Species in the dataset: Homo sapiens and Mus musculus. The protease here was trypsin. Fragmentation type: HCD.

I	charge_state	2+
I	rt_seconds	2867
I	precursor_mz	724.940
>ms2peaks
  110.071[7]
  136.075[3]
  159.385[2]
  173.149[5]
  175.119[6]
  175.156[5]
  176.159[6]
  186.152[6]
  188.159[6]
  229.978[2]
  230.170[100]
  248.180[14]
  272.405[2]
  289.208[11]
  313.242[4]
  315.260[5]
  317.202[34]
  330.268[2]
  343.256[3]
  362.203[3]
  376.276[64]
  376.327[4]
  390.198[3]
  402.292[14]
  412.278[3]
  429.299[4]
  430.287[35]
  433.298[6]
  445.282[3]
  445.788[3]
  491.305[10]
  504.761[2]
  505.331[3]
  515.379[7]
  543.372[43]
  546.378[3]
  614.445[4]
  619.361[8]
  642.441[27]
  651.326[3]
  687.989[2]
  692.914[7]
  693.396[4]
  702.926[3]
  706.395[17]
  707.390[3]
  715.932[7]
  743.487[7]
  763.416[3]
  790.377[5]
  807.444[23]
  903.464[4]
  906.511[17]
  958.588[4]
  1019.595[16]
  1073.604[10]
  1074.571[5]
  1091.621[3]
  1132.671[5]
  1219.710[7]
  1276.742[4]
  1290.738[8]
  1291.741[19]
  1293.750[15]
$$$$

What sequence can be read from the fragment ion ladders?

From precursor m/z 724.940 and charge 2+, the neutral mass comes to 1447.865 Da.

y ladder, starting at 19.018 for water plus a proton, read from the C-terminus:
y1 376.276: +357.258 = K(+229.16)
y2 491.305: +115.029 = D
y3 619.361: +128.056 = Q
y4 706.395: +87.034 = S
y5 807.444: +101.049 = T
y6 906.511: +99.067 = V
y7 1019.595: +113.084 = L/I
y8 1132.671: +113.076 = L/I
MH+ - last y ion: 316.20 = S with the terminal +229.16

The b series is read from the N-terminus and starts from a proton (1.007):
b1 317.202: +316.195 = S with the terminal +229.16
b2 430.287: +113.085 = L/I
b3 543.372: +113.085 = L/I
b4 642.441: +99.069 = V
b5 743.487: +101.046 = T
b? 1073.604: +330.117 = a gap that this step does not resolve
Last b ion to MH+ minus water: 357.26 = K(+229.16)

The match is [TMT6plex]-SILVTSQDK[TMT6plex] (calculated mass 1447.865 Da). The masses do not tell L from I, so that choice is not read from the ladders.

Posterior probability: 99%
Ions assigned: 376.276 is y(1), 491.305 is y(2), 619.361 is y(3), 706.395 is y(4), 807.444 is y(5), 906.511 is y(6), 1019.595 is y(7), 1132.671 is y(8), 317.202 is b(1), 430.287 is b(2), 543.372 is b(3), 642.441 is b(4), 743.487 is b(5), 1073.604 is b(8), 412.278 is b(2)-H2O, 289.208 is a(1), 402.292 is a(2), 515.379 is a(3), 614.445 is a(4), 715.932 is prec-H2O++, 230.170 is tag ion